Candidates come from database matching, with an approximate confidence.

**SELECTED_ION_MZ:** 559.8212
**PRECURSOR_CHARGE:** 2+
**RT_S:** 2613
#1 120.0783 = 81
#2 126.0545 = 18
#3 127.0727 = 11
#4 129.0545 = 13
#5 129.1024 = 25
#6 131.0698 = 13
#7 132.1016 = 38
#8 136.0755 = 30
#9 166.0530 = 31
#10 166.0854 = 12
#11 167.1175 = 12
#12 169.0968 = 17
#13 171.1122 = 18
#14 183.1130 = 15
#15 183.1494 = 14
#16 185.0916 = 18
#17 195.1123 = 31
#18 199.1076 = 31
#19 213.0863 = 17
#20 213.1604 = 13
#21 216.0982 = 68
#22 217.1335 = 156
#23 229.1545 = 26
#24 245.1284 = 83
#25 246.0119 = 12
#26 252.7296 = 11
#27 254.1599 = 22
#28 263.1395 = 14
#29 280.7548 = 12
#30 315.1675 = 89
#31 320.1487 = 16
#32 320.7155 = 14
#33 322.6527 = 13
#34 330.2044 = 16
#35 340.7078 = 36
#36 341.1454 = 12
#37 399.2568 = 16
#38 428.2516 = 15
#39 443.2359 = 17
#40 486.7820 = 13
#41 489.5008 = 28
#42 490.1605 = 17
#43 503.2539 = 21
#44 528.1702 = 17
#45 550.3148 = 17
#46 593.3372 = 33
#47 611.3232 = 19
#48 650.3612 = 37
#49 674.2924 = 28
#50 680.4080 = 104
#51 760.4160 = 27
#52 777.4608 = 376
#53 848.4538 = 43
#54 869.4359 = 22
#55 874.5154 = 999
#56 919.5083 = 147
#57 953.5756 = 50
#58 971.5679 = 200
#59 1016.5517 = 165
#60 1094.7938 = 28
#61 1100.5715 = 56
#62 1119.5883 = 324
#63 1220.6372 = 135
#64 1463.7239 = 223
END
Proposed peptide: FPPPPPRTPL
Estimated probability: 99%
Modified residues: none
Chemical formula: C55H83N13O12
Theoretical neutral mass: 1117.6284 Da
Precursor error: -0.5 ppm
Intensity explained: 53%
Bond coverage: 7 of 9
Protein's organism: Homo sapiens
Fragment annotation: 120.0783 immonium F, 132.1016 y1, 167.1175 internal-PP-CO, 171.1122 internal-TP-CO, 195.1123 internal-PP, 199.1076 internal-TP, 217.1335 a2, 229.1545 y2, 245.1284 b2, 254.1599 internal-PR, 330.2044 y3, 340.7078 y6++, 680.4080 y6, 777.4608 y7, 874.5154 y8, 971.5679 y9

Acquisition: Sample species: Homo sapiens. Experimental condition: strain: C1R.B*07:02; material: B-lymphoblastoid cells; genotype: transfected with HLA-B*07:02; treatment: uninfected; extract: HLA class I peptides immunopurified with W6/32 antibody; fraction: pool 5. The peptides went into the measurement without being digested by a protease. Acquisition was done on Q Exactive.